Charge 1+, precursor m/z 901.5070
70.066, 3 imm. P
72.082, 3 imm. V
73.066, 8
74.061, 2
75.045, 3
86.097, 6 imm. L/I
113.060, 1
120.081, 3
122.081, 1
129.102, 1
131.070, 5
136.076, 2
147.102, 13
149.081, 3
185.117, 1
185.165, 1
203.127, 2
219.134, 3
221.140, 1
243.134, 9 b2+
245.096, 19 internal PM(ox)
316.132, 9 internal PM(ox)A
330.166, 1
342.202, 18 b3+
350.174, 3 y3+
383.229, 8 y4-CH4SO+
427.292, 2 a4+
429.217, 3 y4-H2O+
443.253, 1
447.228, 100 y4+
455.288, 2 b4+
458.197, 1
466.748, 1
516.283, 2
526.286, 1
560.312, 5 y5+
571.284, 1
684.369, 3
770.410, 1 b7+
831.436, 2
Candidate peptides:
1. LEVIPM(ox)AL | 99%
Chemical formula: C41H72N8O12S
Precursor error: +0.8 ppm
Explained intensity: 75%
Backbone bonds with an ion: 5 of 7
Protein's organism: Homo sapiens
Observed mass: 900.500 Da
Residues whose order the peaks leave open: L1-E2, M6-A7

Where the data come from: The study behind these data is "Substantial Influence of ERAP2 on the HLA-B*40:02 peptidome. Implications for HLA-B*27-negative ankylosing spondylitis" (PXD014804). Derived from Homo sapiens. Experimental condition: strain: HMy2.C1R transfected with HLA-B*40:02; material: B lymphoblastoid cells; extract: HLA class I-bound peptides (W6/32 immunoaffinity, acid elution). No digest: the peptides were measured without adding a protease. Note that the data were acquired on Q Exactive with HCD fragmentation.